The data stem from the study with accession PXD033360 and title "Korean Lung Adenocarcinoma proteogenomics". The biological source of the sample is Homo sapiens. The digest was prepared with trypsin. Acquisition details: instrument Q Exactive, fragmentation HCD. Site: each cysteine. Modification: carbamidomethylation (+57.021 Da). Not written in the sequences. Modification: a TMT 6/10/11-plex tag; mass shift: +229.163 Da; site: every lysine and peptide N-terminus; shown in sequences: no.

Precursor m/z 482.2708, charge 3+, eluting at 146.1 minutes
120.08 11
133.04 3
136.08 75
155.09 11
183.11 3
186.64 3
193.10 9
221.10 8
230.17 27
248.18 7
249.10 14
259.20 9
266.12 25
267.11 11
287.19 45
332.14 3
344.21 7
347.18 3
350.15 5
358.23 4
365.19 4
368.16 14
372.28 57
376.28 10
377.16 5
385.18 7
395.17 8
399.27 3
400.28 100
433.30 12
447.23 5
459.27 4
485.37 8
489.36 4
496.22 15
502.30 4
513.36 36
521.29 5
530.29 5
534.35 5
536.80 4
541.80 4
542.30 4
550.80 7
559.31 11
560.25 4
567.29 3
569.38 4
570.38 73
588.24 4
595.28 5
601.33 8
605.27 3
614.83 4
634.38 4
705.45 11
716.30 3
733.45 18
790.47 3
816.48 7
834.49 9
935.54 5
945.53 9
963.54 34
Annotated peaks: immonium Y 136.08 | intact tag 230.17 | internal EH-H2O 249.10 | a1 259.20 | internal HQ 266.12 | internal EH 267.11 | b1 287.19 | internal TEH-H2O 350.15 | internal HQV 365.19 | internal TEH 368.16 | a2 372.28 | internal EHQ-H2O 377.16 | internal EHQ 395.17 | b2 400.28 | a3 485.37 | internal TEHQ 496.22 | b3 513.36 | b8-H2O²⁺ 541.80 | b8-H2O²⁺ iso1 542.30 | b8²⁺ 550.80 | b4 570.38 | b9²⁺ 614.83 | a5 705.45 | b5 733.45 | b6-H2O 816.48 | b6 834.49 | a7 935.54 | b7-H2O 945.53 | b7 963.54
Call: GILGYTEHQVV - confident
Modifications: only the fixed ones
Calculated mass: 1443.7925 Da
Intensity explained: 77%
Cleavages seen: 9 of 10
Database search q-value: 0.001
Observed mass: 1443.791 Da
Specificity: one end was not made by the enzyme
Stretches of unproven order: none